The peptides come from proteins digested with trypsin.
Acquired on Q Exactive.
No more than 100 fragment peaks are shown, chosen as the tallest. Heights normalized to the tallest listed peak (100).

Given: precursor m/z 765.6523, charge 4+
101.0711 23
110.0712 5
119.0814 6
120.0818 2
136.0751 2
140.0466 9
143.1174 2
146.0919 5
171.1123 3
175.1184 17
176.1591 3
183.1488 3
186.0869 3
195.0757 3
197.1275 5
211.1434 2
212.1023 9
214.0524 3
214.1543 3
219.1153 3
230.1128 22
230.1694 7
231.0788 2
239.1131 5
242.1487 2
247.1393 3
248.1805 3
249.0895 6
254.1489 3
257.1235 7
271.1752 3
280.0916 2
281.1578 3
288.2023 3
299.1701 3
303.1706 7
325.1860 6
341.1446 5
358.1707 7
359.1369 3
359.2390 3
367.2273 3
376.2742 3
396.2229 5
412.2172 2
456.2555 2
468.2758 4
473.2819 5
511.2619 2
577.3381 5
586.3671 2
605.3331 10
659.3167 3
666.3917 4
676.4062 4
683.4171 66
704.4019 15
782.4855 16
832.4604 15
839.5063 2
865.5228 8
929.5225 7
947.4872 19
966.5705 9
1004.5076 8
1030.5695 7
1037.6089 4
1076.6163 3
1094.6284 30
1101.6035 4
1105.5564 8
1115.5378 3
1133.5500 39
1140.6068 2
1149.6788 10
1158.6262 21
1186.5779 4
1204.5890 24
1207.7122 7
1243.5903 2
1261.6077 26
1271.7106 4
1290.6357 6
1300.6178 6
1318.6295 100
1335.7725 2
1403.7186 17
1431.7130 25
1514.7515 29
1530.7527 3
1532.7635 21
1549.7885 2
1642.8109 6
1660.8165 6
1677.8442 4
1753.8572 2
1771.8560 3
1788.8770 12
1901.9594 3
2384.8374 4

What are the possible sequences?
[TMT6plex]-HTHVQDGEAGGITQQIGATM[Oxidation]VPLNAIR
Confidence: 0.99

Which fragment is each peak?
m/z 101.0711: immonium Q
m/z 110.0712: immonium H
m/z 143.1174: int GI-CO
m/z 171.1123: int GI
m/z 175.1184: y1
m/z 183.1488: int PL-CO
m/z 186.0869: int NA
m/z 197.1275: int VP
m/z 211.1434: int PL
m/z 212.1023: int TQ-H2O
m/z 214.1543: int QI-CO
m/z 230.1128: int TQ
m/z 230.1694: whole tag
m/z 231.0788: int TM[Oxidation]-H2O
m/z 239.1131: int TH
m/z 242.1487: int QI
m/z 249.0895: int TM[Oxidation]
m/z 257.1235: int QQ
m/z 271.1752: y2-NH3
m/z 288.2023: y2
m/z 299.1701: int QIG
m/z 303.1706: b3++
m/z 325.1860: int PLN
m/z 358.1707: int TQQ
m/z 359.2390: y3
m/z 367.2273: b1
m/z 396.2229: int PLNA
m/z 456.2555: y4-NH3
m/z 468.2758: b2
m/z 473.2819: y4
m/z 577.3381: a3
m/z 586.3671: y5
m/z 605.3331: b3
m/z 666.3917: y6-NH3
m/z 676.4062: a4
m/z 683.4171: y6
m/z 704.4019: b4
m/z 782.4855: y7
m/z 832.4604: b5
m/z 865.5228: y8-CH4SO
m/z 929.5225: y8
m/z 947.4872: b6
m/z 966.5705: y9-CH4SO
m/z 1004.5076: b7
m/z 1030.5695: y9
m/z 1037.6089: y10-CH4SO
m/z 1094.6284: y11-CH4SO
m/z 1101.6035: y10
m/z 1105.5564: y22-H2O++
m/z 1115.5378: b8-H2O
m/z 1133.5500: b8
m/z 1140.6068: y11-H2O
m/z 1158.6262: y11
m/z 1186.5779: b9-H2O
m/z 1204.5890: b9
m/z 1207.7122: y12-CH4SO
m/z 1243.5903: b10-H2O
m/z 1261.6077: b10
m/z 1271.7106: y12
m/z 1290.6357: a11
m/z 1300.6178: b11-H2O
m/z 1318.6295: b11
m/z 1335.7725: y13-CH4SO
m/z 1403.7186: a12
m/z 1431.7130: b12
m/z 1514.7515: b13-H2O
m/z 1532.7635: b13
m/z 1642.8109: b14-H2O
m/z 1660.8165: b14
m/z 1771.8560: b15-NH3
m/z 1788.8770: b15
m/z 1901.9594: b16

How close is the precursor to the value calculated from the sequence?
A theoretical m/z of 765.6528 puts the error at -0.7 ppm.